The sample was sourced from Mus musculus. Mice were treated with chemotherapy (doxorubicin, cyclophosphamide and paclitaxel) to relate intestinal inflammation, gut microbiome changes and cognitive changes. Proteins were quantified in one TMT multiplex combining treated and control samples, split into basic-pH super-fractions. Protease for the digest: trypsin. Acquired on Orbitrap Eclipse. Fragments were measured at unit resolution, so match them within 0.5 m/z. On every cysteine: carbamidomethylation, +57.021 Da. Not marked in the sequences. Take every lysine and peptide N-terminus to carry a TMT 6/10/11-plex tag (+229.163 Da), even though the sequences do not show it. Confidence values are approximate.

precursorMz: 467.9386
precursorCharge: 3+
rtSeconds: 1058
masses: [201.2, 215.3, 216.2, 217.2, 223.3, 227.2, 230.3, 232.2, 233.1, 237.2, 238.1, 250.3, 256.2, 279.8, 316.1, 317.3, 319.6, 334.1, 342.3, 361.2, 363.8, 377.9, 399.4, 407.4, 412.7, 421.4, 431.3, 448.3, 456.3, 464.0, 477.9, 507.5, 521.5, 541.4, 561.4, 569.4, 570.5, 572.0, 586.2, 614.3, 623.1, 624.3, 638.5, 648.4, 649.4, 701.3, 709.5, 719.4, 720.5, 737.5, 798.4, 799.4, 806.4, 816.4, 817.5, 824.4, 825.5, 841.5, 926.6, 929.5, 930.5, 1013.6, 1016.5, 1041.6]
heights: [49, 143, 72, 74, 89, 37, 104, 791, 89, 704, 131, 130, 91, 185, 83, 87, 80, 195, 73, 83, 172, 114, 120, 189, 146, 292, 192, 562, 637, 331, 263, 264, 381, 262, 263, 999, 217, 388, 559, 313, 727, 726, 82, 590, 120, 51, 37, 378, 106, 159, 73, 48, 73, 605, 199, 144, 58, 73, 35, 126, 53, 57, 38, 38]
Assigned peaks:
mz,ion
232.2,y2
361.2,y3
448.3,y4
561.4,y5
648.4,y6
719.4,y7
816.4,y8
929.5,y9
317.3,b1
237.2,b2++
342.3,b4++
377.9,b5++
841.5,b6
421.4,b6++
477.9,b7++
1041.6,b8
521.5,b8++
586.2,b9++
614.3,b10++
431.3,y4-NH3
701.3,y7-H2O
798.4,y8-H2O
737.5,b5-NH3
456.3,b2-NH3 or y9-H2O++
649.4,y6 13C
720.5,y7 13C
799.4,y8-H2O 13C
817.5,y8 13C
930.5,y9 13C
Possible identities: {"SRLPASLSEGR": 0.99}
Modified residues: only the fixed ones
Monoisotopic mass: 1400.7939 Da
Error: +0.1 ppm
Matched intensity: 55%
Backbone bonds with an ion: 10 of 10
Protein's organism: Mus musculus
Observed mass: 1400.794 Da